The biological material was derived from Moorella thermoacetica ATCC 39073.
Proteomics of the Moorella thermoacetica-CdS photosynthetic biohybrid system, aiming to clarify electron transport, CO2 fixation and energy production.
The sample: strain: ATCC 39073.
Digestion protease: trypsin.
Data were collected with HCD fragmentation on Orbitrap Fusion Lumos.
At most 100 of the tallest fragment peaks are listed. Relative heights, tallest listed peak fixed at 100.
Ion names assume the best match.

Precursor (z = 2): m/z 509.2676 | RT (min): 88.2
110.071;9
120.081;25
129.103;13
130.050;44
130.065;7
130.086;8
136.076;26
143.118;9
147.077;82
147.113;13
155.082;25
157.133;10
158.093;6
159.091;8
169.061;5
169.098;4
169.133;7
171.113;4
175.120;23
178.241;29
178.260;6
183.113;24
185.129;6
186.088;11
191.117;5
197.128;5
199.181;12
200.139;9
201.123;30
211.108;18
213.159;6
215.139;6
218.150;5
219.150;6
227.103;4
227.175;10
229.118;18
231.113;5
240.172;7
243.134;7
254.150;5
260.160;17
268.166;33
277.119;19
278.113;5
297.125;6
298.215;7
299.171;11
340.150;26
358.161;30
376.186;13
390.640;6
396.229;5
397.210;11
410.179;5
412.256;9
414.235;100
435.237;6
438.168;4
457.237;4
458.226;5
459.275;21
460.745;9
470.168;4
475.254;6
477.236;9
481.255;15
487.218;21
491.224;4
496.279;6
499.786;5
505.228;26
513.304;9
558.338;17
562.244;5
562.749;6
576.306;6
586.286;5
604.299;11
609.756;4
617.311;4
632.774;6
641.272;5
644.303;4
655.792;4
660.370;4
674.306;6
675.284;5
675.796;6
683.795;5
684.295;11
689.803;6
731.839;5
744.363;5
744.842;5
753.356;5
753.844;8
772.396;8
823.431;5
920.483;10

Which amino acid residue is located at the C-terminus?
Glutamine, i.e. Q.

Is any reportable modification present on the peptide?
No, none.

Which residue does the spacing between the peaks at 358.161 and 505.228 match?
Difference 147.067, in line with phenylalanine (F) (residue mass 147.068).

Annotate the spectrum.
147.077 y(1), 260.160 y(2), 414.235 y(4), 513.304 y(5), 660.370 y(6), 229.118 b(2), 358.161 b(3), 505.228 b(4), 604.299 b(5), 130.050 y(1)-NH3, 243.134 y(2)-NH3, 299.171 y(3)-H2O, 397.210 y(4)-NH3, 496.279 y(5)-NH3, 211.108 b(2)-H2O, 340.150 b(3)-H2O, 487.218 b(4)-H2O, 586.286 b(5)-H2O, 201.123 a(2), 477.236 a(4), 576.306 a(5), 143.118 internal GL-CO, 155.082 internal PG, 169.133 internal VP-CO, 171.113 internal GL, 197.128 internal VP, 254.150 internal VPG, 268.166 internal PGL, 277.119 internal EF, 376.186 internal VEF, 475.254 internal VEFV, 120.081 immonium F

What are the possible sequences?
EVEFVPGLQ
Est. probability: 99%

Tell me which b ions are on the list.
b2, b3, b4 and b5.

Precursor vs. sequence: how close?
The expected m/z is 509.2662, making the error +2.7 ppm.